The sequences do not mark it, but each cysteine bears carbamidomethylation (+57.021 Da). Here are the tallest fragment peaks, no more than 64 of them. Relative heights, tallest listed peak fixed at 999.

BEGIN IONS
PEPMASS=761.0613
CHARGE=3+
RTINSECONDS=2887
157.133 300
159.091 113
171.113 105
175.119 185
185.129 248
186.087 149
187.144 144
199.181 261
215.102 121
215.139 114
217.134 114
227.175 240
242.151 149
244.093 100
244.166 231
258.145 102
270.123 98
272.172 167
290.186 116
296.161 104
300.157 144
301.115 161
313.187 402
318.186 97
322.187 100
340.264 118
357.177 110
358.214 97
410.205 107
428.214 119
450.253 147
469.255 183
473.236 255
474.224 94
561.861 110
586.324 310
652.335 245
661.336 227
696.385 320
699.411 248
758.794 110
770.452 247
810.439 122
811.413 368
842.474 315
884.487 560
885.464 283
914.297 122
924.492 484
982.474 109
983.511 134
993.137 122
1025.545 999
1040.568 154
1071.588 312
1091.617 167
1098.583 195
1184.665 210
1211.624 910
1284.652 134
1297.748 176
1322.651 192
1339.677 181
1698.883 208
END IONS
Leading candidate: QALDQLSEIGQDVGQLLDNPK (90%)
Calculated mass: 2280.1598 Da
Explained intensity: 25%
Bond coverage: 9 of 20
Neutral mass: 2280.162 Da
Order not fixed by the main ion series: Q1-L3, Q5-Q11, D12-V13, G14-Q15, P20-K21
Marked peaks: 244.166 is y2, 358.214 is y3, 473.236 is y4, 586.324 is y5, 699.411 is y6, 884.487 is y8, 1098.583 is y10, 313.187 is b3, 428.214 is b4, 810.439 is y7-NH3, 296.161 is b3-NH3, 410.205 is b4-H2O, 652.335 is b6-NH3, 300.157 is internal ALD, 301.115 is internal GQD, 357.177 is internal LDQ

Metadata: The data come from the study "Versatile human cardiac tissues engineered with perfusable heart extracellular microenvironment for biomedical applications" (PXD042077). This one is from Sus scrofa domesticus. Proteins were cut into peptides with trypsin. Precursors were fragmented using HCD; instrument: Q Exactive HF.